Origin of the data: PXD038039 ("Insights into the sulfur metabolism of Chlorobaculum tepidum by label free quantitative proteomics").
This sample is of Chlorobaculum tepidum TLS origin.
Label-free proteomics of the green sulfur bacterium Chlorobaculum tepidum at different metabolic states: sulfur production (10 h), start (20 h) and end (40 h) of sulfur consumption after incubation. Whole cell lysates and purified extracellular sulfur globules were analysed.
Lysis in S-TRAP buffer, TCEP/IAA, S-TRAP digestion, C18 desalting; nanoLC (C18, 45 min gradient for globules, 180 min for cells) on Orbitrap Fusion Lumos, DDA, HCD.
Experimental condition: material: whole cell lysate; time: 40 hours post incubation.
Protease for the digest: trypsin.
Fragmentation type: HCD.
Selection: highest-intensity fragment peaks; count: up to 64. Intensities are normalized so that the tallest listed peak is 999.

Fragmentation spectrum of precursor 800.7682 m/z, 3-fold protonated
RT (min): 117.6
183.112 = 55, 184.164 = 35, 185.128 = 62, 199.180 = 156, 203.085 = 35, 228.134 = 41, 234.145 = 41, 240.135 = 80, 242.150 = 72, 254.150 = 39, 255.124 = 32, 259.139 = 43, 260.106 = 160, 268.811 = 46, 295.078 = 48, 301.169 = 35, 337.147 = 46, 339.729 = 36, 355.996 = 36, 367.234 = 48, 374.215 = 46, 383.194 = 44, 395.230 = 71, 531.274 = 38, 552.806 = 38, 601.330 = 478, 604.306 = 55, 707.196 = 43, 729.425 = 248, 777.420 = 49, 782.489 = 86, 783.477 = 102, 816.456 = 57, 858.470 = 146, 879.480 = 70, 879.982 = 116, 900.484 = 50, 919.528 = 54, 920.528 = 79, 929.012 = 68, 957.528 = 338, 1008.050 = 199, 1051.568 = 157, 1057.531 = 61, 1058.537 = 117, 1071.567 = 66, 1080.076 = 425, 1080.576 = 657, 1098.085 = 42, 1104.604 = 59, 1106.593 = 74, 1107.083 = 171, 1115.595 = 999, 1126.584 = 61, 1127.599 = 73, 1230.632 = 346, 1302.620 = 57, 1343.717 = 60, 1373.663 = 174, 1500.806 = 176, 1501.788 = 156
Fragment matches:
y5 601.330
y5^2 301.169
y6 729.425
y7 858.470
y8 957.528
y9 1104.604
y9^2 552.806
y13 1500.806
y15^2 879.480
y16^2 929.012
y18^2 1008.050
y19^2 1051.568
y20^2 1080.076
y21^2 1115.595
b3 242.150
b10 900.484
y20-NH3^2 1071.567
y21-H2O^2 1106.593
y21-NH3^2 1107.083
VAG internal 228.134
y15^2 iso1 879.982
y20^2 iso1 1080.576
Likeliest peptide: AVAGSTGVTRPVAEFVEKPSLER
P(correct): 0.99
Modifications: none
Molecular formula: C105H174N30O34
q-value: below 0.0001
Source protein: mannose-1-phosphate guanylyltransferase (CT0309, Q8KFL7)
Species: Chlorobaculum tepidum
Neutral mass: 2399.283 Da
Stretches of unproven order: A1-V2, T6-G7, T9-R10, P11-E14, P19-R23